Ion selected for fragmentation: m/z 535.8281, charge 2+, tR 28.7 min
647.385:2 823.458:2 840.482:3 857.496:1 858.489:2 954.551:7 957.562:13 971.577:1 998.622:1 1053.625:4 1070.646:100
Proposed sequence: VPARPYRVL 0.90
Mods: none
Calculated mass: 1069.6396 Da
Precursor error: +1.9 ppm
Intensity explained: 85%
Cleavages seen: 3 of 8
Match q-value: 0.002
Protein: Proliferation marker protein Ki-67 (MKI67, P46013)
Protein positions: 729-737
Taxon: Homo sapiens
Interpreted peaks: precursor at 1070.646, y8-17 at 954.551, b7 at 840.482, y5 at 647.385, b7-17 at 823.458, y7-17 at 857.496, y8 at 971.577

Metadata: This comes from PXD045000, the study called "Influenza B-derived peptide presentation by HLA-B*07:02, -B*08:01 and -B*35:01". The analysed material came from Homo sapiens. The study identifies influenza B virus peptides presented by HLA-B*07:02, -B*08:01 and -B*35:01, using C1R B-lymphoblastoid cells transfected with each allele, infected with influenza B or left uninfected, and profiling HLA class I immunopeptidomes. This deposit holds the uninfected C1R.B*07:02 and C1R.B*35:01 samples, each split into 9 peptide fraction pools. Data were acquired on peptides that had not been treated with a protease. Instrument: Q Exactive.